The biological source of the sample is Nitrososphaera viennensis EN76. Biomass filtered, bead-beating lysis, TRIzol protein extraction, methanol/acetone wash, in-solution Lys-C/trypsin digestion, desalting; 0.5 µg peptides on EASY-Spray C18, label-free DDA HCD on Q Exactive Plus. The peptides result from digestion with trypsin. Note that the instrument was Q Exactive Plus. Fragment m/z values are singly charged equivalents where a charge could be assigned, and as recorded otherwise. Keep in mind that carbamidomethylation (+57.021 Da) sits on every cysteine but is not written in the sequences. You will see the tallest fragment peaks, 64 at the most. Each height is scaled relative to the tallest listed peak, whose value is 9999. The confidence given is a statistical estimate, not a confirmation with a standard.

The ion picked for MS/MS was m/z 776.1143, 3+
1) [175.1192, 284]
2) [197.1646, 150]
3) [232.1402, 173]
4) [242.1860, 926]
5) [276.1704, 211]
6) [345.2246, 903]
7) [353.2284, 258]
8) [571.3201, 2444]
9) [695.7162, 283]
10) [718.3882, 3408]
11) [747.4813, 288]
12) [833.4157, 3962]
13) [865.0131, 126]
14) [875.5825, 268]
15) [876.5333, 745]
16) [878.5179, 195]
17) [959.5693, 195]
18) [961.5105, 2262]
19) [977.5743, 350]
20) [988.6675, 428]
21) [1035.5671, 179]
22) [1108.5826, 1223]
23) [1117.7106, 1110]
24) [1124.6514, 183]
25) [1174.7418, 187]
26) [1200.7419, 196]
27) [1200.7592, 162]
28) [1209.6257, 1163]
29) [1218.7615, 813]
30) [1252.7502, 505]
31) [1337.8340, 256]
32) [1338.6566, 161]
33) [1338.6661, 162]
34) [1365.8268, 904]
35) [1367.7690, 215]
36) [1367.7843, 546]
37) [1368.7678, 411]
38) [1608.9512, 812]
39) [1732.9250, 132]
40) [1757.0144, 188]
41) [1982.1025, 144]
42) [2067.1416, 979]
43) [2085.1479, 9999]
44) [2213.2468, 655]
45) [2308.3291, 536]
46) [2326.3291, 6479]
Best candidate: IKPVRPLAIETFKDFPEIGR (confidence 99%)
Molecular formula: C109H176N28O28
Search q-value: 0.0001
Taxon: Nitrososphaera viennensis
Stretches of unproven order: P3-R5, P6-A8, P16-E17
Fragment assignments: 175.1192 = y1; 232.1402 = y2; 242.1860 = b2; 276.1704 = int FK; 345.2246 = y3; 353.2284 = int PVR; 571.3201 = y5; 718.3882 = y6; 833.4157 = y7; 875.5825 = b8; 878.5179 = b15²⁺; 961.5105 = y8; 988.6675 = b9; 1108.5826 = y9; 1117.7106 = b10; 1200.7419 = b11-H2O; 1209.6257 = y10; 1218.7615 = b11; 1337.8340 = a12; 1338.6661 = y11; 1365.8268 = b12; 1608.9512 = b14; 1732.9250 = y15; 1982.1025 = b17; 2067.1416 = y18-H2O; 2085.1479 = y18; 2213.2468 = y19; 2326.3291 = prec